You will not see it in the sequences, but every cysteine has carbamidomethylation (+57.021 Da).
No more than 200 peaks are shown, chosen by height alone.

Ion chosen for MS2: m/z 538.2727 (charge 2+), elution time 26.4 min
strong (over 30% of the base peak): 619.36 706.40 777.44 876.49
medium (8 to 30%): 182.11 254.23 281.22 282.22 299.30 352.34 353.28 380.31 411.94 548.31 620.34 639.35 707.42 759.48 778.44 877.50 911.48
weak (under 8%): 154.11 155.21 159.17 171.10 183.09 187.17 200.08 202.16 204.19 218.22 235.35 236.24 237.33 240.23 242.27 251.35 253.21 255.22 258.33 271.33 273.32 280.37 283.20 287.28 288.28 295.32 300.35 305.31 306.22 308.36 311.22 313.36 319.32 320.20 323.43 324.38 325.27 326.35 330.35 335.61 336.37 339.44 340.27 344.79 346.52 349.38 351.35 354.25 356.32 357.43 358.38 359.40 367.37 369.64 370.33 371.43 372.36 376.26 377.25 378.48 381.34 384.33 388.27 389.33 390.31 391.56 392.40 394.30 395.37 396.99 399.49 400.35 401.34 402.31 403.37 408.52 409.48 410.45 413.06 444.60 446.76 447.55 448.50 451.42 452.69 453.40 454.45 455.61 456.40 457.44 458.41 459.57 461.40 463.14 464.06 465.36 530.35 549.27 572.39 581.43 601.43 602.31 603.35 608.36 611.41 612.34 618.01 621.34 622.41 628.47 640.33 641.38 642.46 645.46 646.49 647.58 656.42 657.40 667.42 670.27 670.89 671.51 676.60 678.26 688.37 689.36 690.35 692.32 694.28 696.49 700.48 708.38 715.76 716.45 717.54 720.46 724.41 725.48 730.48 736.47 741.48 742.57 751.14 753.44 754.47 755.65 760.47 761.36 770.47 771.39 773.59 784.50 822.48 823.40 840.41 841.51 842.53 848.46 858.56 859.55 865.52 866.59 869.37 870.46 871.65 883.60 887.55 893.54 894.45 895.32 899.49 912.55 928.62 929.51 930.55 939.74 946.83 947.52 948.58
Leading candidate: QAVASAENSAK, very high
Modifications: none
Chemical formula: C43H74N14O18
Calculated monoisotopic mass: 1074.5306 Da
Precursor error: +0.3 ppm
Bonds covered: 6 of 10
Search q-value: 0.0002
Protein: Uncharacterized protein (Bd0527, Q6MQE4)
Position in protein: 128-138
Taxon: Bdellovibrio bacteriovorus
Measured neutral mass: 1074.531 Da
Matched peaks: b2-H2O+ at 182.11; b2+ at 200.08; b3-H2O+ at 281.22; b3-NH3+ at 282.22; b3+ at 299.30; y3+ at 305.31; b4-H2O+ at 352.34; b4-NH3+ at 353.28; b4-NH3+ isotope at 354.25; b4+ at 370.33; y8-H2O++ at 380.31; y8++ at 389.33; y4-NH3+ at 402.31; y4-NH3+ isotope at 403.37; y5+ at 548.31; y5+ isotope at 549.27; y6-H2O+ at 601.43; y6-NH3+ at 602.31; y6+ at 619.36; y6+ isotope at 620.34; b7-H2O+ at 639.35; y7-H2O+ at 688.37; y7+ at 706.40; y7+ isotope at 707.42; b8-H2O+ at 753.44; y8-H2O+ at 759.48; b8+ at 771.39; y8+ at 777.44; y8+ isotope at 778.44; b9-H2O+ at 840.41; y9+ at 876.49; y9+ isotope at 877.50; b10-H2O+ at 911.48

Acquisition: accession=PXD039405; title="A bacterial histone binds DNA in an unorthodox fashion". Sample details: organism: Bdellovibrio bacteriovorus; material: cells; extract: sucrose gradient top fraction (soluble cytosolic proteins); method: LTQ Orbitrap Velos, CID, 120 min stepped gradient. The digestion used trypsin. Fragmented using CID. MS2 resolution: low (0.5 m/z tolerance).